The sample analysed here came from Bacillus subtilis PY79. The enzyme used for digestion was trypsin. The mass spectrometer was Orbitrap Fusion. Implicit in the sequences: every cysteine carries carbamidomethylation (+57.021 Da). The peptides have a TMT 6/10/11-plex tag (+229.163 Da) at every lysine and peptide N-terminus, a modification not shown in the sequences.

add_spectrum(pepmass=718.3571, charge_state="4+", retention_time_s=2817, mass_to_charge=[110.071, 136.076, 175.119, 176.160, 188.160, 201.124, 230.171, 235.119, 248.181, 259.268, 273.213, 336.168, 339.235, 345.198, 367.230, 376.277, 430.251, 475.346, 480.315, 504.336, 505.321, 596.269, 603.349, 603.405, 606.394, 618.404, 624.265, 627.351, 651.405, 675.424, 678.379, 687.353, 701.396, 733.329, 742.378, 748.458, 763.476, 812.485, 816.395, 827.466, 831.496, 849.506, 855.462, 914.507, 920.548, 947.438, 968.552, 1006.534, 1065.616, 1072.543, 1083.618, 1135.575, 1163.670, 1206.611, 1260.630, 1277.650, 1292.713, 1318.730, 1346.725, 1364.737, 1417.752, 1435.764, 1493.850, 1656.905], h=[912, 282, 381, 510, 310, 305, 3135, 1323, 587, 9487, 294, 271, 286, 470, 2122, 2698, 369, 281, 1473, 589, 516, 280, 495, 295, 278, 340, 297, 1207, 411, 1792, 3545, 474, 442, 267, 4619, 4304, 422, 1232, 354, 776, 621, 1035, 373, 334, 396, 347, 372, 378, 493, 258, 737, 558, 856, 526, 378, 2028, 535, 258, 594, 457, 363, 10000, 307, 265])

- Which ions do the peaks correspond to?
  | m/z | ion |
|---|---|
| 376.277 | y1 +K |
| 504.336 | y2 +Q |
| 651.405 | y3 +F |
| 748.458 | y4 +P |
| 849.506 | y5 +T |
| 1083.618 | y7 +PH |
| 367.230 | b1 +H |
| 480.315 | b2 +I |
| 627.351 | b3 +M[+15.9949] |
| 742.378 | b4 +D |
| 855.462 | b5 +I |
| 831.496 | y5-H2O |
| 968.552 | y6-H2O |
| 1065.616 | y7-H2O |
| 678.379 | b4-CH4SO |
| 339.235 | a1 |
| 827.466 | a5 |
| 336.168 | internal PHT |
| 110.071 | imm. H |
| 230.171 | cleaved tag |

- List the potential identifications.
  HIM[+15.9949]DIQDTDENTEPHTPFQK
Estimated confidence: 99%

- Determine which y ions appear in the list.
  y1, y2, y3, y4, y5 and y7.